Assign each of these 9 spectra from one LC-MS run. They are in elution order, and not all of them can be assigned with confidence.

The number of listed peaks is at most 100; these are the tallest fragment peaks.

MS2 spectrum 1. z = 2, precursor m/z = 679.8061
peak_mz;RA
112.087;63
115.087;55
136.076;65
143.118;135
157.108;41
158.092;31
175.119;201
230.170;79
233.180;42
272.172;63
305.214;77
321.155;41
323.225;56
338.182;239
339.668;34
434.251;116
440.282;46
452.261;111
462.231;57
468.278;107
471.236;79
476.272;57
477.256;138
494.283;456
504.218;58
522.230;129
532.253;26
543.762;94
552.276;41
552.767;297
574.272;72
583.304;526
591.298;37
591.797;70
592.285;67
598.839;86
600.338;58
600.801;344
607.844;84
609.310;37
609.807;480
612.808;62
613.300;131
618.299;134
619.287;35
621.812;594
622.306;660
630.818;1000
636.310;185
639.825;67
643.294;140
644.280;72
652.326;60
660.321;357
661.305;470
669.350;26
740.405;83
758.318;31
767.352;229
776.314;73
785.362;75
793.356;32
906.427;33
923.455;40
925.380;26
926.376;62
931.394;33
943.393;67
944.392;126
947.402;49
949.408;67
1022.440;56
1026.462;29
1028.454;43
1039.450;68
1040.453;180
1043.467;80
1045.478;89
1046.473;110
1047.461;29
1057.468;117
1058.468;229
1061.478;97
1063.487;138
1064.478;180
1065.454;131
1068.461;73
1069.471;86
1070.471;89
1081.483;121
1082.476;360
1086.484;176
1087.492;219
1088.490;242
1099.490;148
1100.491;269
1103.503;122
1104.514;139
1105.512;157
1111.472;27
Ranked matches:
1. [+304.2071]-YDS[+79.9663]DRYR	near certain
Chemical formula: C49[13C]7H85N14[15N]2O21P
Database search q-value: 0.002
Protein: Eukaryotic translation initiation factor 4B (EIF4B, P23588)
Taxon: Homo sapiens
Order not shown by the fragments: none
Explained peaks:
ion	m/z
immonium R-NH3	112.087
immonium Y	136.076
y1-H2O	157.108
y1-NH3	158.092
y1	175.119
whole tag	305.214
y2-NH3	321.155
y2	338.182
y5-H3PO4++	339.668
a1	440.282
b5-H3PO4++	462.231
b1	468.278
y3-H2O	476.272
y3-NH3	477.256
y3	494.283
b6-H3PO4++	543.762
b2	583.304
y4-H2O	591.298
y4-NH3	592.285
y4	609.310
p-H3PO4++	630.818
b3-H3PO4	652.326
b4-H3PO4	767.352
y5	776.314
y6-H3PO4	793.356
b5-H3PO4	923.455

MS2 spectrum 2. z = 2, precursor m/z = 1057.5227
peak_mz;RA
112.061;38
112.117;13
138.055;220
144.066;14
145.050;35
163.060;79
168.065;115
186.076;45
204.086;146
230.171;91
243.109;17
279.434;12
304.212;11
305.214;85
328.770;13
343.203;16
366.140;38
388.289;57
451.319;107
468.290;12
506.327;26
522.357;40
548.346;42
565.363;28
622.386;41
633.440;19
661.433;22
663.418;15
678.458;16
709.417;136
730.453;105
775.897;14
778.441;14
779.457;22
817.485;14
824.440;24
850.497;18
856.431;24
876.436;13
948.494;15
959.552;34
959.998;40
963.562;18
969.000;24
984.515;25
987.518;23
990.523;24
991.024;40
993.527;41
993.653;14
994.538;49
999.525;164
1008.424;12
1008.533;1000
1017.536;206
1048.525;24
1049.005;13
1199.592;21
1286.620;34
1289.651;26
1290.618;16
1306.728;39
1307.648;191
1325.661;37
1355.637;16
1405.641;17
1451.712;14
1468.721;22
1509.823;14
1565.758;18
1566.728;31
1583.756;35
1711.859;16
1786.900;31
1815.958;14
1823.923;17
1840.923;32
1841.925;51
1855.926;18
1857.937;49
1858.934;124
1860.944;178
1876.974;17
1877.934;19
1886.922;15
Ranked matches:
1. [+304.2071]-SRLS[+79.9663]SSSSNDSGNK[+304.2071]	very likely
Chemical formula: C69[13C]14H143N22[15N]4O35P
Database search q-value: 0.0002
Protein: Neuroblast differentiation-associated protein AHNAK (AHNAK, Q09666)
Taxon: Homo sapiens
Order not shown by the fragments: S1-R2, S6-N9
Explained peaks:
ion	m/z
whole tag	305.214
y1	451.319
b2	548.346
y2	565.363
y3	622.386
a3	633.440
b3	661.433
y4	709.417
b4-H3PO4	730.453
b5-H3PO4	817.485
y5	824.440
p-H3PO4++	1008.533
p-H2O++	1048.525
p-NH3++	1049.005
y9	1199.592
y10	1286.620
b9	1290.618
b10-H3PO4	1307.648
y11-H3PO4	1355.637
b10	1405.641
b12-H3PO4	1451.712
y12-H3PO4	1468.721
b13-H3PO4	1565.758
y12	1566.728

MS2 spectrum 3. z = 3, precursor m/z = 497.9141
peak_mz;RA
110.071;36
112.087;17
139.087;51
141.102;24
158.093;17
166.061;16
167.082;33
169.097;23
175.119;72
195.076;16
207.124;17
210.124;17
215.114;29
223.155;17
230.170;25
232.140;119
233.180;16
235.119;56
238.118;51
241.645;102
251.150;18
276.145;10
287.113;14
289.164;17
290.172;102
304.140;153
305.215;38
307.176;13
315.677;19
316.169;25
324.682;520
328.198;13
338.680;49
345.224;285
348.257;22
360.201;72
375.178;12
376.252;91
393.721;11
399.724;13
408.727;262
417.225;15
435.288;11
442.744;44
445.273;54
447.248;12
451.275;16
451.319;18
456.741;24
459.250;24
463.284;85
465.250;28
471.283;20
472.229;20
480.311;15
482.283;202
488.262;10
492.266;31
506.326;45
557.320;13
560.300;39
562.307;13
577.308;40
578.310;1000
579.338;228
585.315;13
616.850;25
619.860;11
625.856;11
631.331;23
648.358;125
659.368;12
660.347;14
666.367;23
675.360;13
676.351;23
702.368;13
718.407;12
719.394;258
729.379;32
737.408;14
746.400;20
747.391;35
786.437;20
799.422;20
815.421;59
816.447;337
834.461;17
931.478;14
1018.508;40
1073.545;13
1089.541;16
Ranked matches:
1. [+304.2071]-ASDPAS[+79.9663]PHIGR	near certain
Chemical formula: C54[13C]7H100N17[15N]2O22P
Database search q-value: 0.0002
Protein: Supervillin (SVIL, O95425)
Taxon: Homo sapiens
Order not shown by the fragments: none
Explained peaks:
ion	m/z
immonium H	110.071
immonium R-NH3	112.087
internal PA-CO	141.102
y1-NH3	158.093
internal PA	169.097
y1	175.119
internal PH-CO	207.124
y2-NH3	215.114
internal HI-CO	223.155
y2	232.140
internal PH	235.119
y4++	241.645
internal HI	251.150
y5++	290.172
whole tag	305.215
y6-H3PO4++	324.682
y3-NH3	328.198
y3	345.224
a1	348.257
y7-H3PO4++	360.201
b1	376.252
y8-H3PO4++	408.727
a2	435.288
b2-H2O	445.273
b2	463.284
y4	482.283
b3-H2O	560.300
y5-NH3	562.307
b3	578.310
y5	579.338
y6-H3PO4	648.358
b4	675.360
a5	718.407
y7-H3PO4	719.394
b5	746.400
b6-H3PO4	815.421
y8-H3PO4	816.447
y9-H3PO4	931.478
y10-H3PO4	1018.508

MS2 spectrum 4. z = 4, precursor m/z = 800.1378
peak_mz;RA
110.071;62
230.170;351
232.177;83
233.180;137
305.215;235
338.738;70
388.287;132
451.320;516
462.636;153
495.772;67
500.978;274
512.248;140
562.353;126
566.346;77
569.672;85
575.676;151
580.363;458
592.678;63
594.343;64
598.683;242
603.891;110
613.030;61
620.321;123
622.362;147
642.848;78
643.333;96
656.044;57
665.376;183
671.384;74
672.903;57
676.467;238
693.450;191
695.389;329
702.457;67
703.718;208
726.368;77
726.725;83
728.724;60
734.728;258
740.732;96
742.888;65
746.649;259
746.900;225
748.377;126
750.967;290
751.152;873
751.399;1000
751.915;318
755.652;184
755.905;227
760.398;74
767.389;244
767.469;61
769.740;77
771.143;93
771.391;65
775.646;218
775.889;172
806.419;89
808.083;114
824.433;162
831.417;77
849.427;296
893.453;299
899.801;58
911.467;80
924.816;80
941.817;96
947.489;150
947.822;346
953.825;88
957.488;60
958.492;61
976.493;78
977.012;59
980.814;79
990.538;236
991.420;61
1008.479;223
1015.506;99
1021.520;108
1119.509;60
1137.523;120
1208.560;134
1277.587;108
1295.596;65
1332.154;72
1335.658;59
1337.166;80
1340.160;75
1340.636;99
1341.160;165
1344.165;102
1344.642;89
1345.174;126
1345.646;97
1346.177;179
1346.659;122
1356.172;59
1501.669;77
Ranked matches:
1. [+304.2071]-TK[+304.2071]K[+304.2071]DDS[+79.9663]HSAEDS[+79.9663]EDEK[+304.2071]	likely
2. [+304.2071]-TK[+304.2071]K[+304.2071]DDSHS[+79.9663]AEDS[+79.9663]EDEK[+304.2071]	long shot
Protein: Nuclear ubiquitous casein and cyclin-dependent kinase substrate 1 (NUCKS1, Q9H1E3)
Taxon: Homo sapiens
Explained peaks under the best match:
ion	m/z
immonium H	110.071
whole tag	305.215
y1	451.320
b4+++	462.636
b5+++	500.978
y2-H2O	562.353
y2	580.363
b4++	693.450
y3	695.389
b5++	750.967
p-H3PO4++++	775.646
y4-H2O	806.419
y4	824.433
y5-H3PO4	893.453
y6-H3PO4	1008.479
y7-H3PO4	1137.523
y8-H3PO4	1208.560
y9-H3PO4	1295.596

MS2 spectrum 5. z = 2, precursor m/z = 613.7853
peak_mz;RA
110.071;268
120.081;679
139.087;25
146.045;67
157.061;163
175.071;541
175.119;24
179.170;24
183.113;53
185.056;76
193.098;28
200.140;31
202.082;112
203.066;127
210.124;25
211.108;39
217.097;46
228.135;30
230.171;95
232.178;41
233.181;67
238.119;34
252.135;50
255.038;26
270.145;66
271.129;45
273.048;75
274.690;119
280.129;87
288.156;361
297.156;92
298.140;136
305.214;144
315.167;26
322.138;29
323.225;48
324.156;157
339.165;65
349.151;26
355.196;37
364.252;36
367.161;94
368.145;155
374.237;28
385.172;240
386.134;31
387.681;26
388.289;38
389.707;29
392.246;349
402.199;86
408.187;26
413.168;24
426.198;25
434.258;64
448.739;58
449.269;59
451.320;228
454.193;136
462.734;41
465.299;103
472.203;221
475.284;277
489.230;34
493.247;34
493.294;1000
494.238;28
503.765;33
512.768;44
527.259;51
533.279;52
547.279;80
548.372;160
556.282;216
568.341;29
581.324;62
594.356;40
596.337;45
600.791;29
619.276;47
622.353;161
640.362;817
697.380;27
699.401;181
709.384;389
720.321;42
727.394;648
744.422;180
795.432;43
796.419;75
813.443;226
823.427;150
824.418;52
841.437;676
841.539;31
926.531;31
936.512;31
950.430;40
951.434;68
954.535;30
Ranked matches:
1. [+304.2071]-STFSNLS[+79.9663]S	very likely
Chemical formula: C43[13C]7H81N10[15N]2O21P
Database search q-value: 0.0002
Protein: Serine-rich and transmembrane domain-containing protein 1 (SERTM1, A2A2V5)
Taxon: Homo sapiens
Order not shown by the fragments: S7-S8
Explained peaks:
ion	m/z
immonium F	120.081
y2-H3PO4	175.071
internal NL-CO	200.140
internal SN	202.082
internal NL	228.135
y2-H2O	255.038
y2	273.048
y3-H3PO4	288.156
internal SNL-H2O	297.156
whole tag	305.214
internal SNL	315.167
internal FSN	349.151
a1	364.252
y3	386.134
b1	392.246
y4-H3PO4	402.199
a2	465.299
b2-H2O	475.284
y5-H3PO4	489.230
b2	493.294
b3-H2O	622.353
b3	640.362
a4	699.401
b4-H2O	709.384
b4	727.394
a5	813.443
b5-H2O	823.427
b5-NH3	824.418
b5	841.437
b6-H2O	936.512

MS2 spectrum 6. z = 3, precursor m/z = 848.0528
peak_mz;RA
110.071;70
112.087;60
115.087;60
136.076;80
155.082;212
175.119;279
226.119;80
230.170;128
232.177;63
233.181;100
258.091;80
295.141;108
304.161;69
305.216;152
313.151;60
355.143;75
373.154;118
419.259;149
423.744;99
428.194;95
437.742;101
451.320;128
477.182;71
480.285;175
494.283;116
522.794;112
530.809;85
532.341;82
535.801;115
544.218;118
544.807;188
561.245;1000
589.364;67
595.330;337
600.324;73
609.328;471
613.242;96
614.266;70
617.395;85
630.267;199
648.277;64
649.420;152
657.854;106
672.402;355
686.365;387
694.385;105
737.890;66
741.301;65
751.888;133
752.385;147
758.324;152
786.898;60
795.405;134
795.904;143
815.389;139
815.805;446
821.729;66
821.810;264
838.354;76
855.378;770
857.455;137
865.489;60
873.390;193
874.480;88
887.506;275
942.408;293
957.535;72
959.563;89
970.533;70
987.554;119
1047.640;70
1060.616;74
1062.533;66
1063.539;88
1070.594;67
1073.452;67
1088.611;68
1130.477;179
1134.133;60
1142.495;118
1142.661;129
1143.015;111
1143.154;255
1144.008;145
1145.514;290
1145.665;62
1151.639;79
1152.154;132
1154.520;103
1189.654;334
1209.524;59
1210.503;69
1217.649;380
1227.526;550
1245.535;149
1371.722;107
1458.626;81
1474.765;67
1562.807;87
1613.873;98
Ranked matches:
1. [+304.2071]-RYSYLTEPGMSPQS[+79.9663]PC[+57.0215]ER	near certain
Chemical formula: C99[13C]7H166N27[15N]2O37PS2
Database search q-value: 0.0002
Order not shown by the fragments: R1-Y4, P12-S14, P15-C16
Explained peaks:
ion	m/z
immonium R-NH3	112.087
immonium Y	136.076
internal PG	155.082
y1	175.119
internal PQ	226.119
internal PC[+57.0215]	258.091
internal SPQ-H2O	295.141
y2	304.161
whole tag	305.216
internal SPQ	313.151
internal PGMS	373.154
y7-H3PO4++	428.194
b4++	437.742
y7++	477.182
b5++	494.283
b6-H2O++	535.801
y4-NH3	544.218
b6++	544.807
y4	561.245
b7-H2O++	600.324
b7++	609.328
y11-H3PO4++	614.266
y5-H3PO4	630.267
b8++	657.854
b9++	686.365
b3-NH3	694.385
b10++	751.888
b10++ isotope	752.385
y6-H3PO4	758.324
b11++	795.405
b11++ isotope	795.904
p-H3PO4+++	815.389
y7-H3PO4	855.378
b4-NH3	857.455
b4	874.480
y8-H3PO4	942.408
a5	959.563
b5-NH3	970.533
b5	987.554
a6	1060.616
b6-H2O	1070.594
y9-H3PO4	1073.452
b6	1088.611
y10-H3PO4	1130.477
a7	1189.654
b7	1217.649
y11-H3PO4	1227.526
b9	1371.722

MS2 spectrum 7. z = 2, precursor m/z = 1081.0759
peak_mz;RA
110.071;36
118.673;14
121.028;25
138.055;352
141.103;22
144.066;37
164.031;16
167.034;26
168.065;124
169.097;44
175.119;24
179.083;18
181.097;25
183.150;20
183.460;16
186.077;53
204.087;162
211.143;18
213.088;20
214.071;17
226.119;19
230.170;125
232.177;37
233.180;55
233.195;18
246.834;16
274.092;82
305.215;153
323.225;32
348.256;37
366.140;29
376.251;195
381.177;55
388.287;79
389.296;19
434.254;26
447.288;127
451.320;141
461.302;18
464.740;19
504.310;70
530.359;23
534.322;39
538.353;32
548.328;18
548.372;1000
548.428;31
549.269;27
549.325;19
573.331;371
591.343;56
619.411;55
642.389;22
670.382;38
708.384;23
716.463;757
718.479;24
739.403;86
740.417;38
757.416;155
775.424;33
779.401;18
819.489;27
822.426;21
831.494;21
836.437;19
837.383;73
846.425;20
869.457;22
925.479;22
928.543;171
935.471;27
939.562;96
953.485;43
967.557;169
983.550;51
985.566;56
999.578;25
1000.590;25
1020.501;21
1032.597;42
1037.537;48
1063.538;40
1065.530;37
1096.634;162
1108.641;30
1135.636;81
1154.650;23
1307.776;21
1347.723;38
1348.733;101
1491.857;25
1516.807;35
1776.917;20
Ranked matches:
1. [+304.2071]-AAGSPS[+79.9663]PLPAPDPAPK[+304.2071]	toss-up
2. [+304.2071]-AAGS[+79.9663]PSPLPAPDPAPK[+304.2071]	long shot
Protein: Tether containing UBX domain for GLUT4 (ASPSCR1, Q9BZE9)
Taxon: Homo sapiens
Explained peaks under the best match:
ion	m/z
internal PA-CO	141.103
internal PA	169.097
internal PL-CO	183.150
internal PL	211.143
internal PD	213.088
whole tag	305.215
a1	348.256
b1	376.251
internal PAPD	381.177
b2	447.288
y1	451.320
b3	504.310
y2-H2O	530.359
y2	548.372
internal PAPDPA	549.269
b4-H2O	573.331
b4	591.343
y3	619.411
b5-H2O	670.382
y4	716.463
b6-H3PO4	757.416
y5	831.494
b6-H2O	837.383
y6	928.543
b8-H3PO4	967.557
y7	999.578
y7 isotope	1000.590
a8	1037.537
b8	1065.530
y8	1096.634
b10-H3PO4	1135.636
b12-H3PO4	1347.723

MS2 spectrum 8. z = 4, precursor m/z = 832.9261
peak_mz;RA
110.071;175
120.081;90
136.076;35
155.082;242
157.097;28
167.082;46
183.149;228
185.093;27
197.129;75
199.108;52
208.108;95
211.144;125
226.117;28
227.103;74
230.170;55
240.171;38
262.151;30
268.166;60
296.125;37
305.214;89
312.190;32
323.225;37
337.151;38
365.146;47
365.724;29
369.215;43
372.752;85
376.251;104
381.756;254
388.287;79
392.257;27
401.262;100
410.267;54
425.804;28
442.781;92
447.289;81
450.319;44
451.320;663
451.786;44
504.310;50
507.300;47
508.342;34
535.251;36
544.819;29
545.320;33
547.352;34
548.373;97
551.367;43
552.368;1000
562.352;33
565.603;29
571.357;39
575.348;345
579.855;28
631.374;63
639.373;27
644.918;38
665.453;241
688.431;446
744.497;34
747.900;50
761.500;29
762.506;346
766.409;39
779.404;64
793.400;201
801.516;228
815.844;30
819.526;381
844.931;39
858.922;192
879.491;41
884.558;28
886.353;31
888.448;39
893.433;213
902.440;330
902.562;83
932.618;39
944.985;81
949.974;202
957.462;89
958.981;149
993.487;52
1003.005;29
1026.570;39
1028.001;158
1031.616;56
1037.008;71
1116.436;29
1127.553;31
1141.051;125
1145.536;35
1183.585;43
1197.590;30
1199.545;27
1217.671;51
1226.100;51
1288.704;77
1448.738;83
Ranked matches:
1. [+304.2071]-AAGALLTEGEAC[+57.0215]HMSLSS[+79.9663]PELGPLTK[+304.2071]	toss-up
2. [+304.2071]-AAGALLTEGEAC[+57.0215]HMSLS[+79.9663]SPELGPLTK[+304.2071]	long shot
3. [+304.2071]-AAGALLTEGEAC[+57.0215]HMS[+79.9663]LSSPELGPLTK[+304.2071]	long shot
Protein: A-kinase anchor protein 13 (AKAP13, Q12802)
Taxon: Homo sapiens
Explained peaks under the best match:
ion	m/z
immonium H	110.071
internal GP	155.082
internal PL-CO	183.149
internal PE-CO	199.108
internal PL	211.144
internal PE	227.103
internal LGP	268.166
whole tag	305.214
internal PLT	312.190
internal GPLT	369.215
y4-H2O++	372.752
b1	376.251
y4++	381.756
y5-H2O++	401.262
y5++	410.267
b2	447.289
y1	451.320
b3	504.310
a4	547.352
y2	552.368
b4	575.348
y8++	579.855
y3	665.453
b5	688.431
y4-H2O	744.497
y4	762.506
b13++	793.400
b6	801.516
y5	819.526
b14++	858.922
b7-H2O	884.558
b15-H2O++	893.433
b15++	902.440
b7	902.562
y6	932.618
b16-H2O++	949.974
b16++	958.981
b17-H2O++	993.487
b18-H3PO4++	1037.008
b10	1217.671
b11	1288.704
b12	1448.738

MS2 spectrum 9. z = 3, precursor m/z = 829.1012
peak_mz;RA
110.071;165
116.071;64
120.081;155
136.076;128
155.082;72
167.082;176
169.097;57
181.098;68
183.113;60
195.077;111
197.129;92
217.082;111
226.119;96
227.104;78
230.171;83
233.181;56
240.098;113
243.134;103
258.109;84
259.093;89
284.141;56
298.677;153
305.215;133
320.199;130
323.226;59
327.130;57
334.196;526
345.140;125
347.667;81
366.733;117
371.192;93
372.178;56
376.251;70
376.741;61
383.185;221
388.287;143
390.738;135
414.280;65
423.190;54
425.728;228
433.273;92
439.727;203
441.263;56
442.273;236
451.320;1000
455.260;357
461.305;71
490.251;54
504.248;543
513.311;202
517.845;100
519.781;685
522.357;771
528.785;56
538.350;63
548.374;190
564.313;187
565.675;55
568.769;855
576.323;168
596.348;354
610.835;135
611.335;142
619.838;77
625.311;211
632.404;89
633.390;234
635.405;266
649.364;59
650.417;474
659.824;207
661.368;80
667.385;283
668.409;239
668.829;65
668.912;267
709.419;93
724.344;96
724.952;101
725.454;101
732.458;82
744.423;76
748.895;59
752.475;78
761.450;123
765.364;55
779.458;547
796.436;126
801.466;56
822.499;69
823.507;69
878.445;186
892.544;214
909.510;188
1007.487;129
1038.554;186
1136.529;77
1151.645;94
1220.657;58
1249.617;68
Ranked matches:
1. [+304.2071]-HAT[+79.9663]ALEELSEQLEQAK[+304.2071]	near certain
Chemical formula: C92[13C]14H176N23[15N]4O38P
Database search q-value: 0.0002
Protein: Myosin-10 (MYH10, P35580)
Taxon: Homo sapiens
Order not shown by the fragments: E10-Q11
Explained peaks:
ion	m/z
immonium H	110.071
internal SE	217.082
internal EQ-H2O	240.098
internal LE	243.134
internal EQ	258.109
internal EE	259.093
b3-H3PO4++	298.677
whole tag	305.215
internal SEQ-H2O	327.130
b4-H3PO4++	334.196
internal SEQ	345.140
b3++	347.667
internal EQL	371.192
internal LEE	372.178
b4++	383.185
b5-H3PO4++	390.738
a1	414.280
b5++	439.727
b1	442.273
y1	451.320
b6-H3PO4++	455.260
b6++	504.248
b2	513.311
b7-H3PO4++	519.781
y2	522.357
b7++	568.769
b8-H3PO4++	576.323
b3-H3PO4	596.348
b9-H3PO4++	619.838
b8++	625.311
y3-H2O	632.404
y3-NH3	633.390
y3	650.417
b9-H2O++	659.824
b4-H3PO4	667.385
b9++	668.829
b10-H2O++	724.344
y4-H2O	761.450
b4	765.364
y4	779.458
p-H3PO4+++	796.436
b5	878.445
y5	892.544
b6-H3PO4	909.510
b6	1007.487
b7-H3PO4	1038.554
b7	1136.529
b8-H3PO4	1151.645
b8	1249.617

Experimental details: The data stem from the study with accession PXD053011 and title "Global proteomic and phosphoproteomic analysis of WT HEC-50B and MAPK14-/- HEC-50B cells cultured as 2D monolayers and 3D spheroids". The material is from Homo sapiens. Experimental condition: strain: HEC-50B; material: cells; time: 12 days culture; extract: phosphopeptides (Fe-NTA enrichment); mixed conditions: wild type and MAPK14 knockout, 2D monolayer and 3D spheroid; fraction: 4. Protease used: trypsin. Instrument: Orbitrap Exploris 480 (fragmentation by HCD).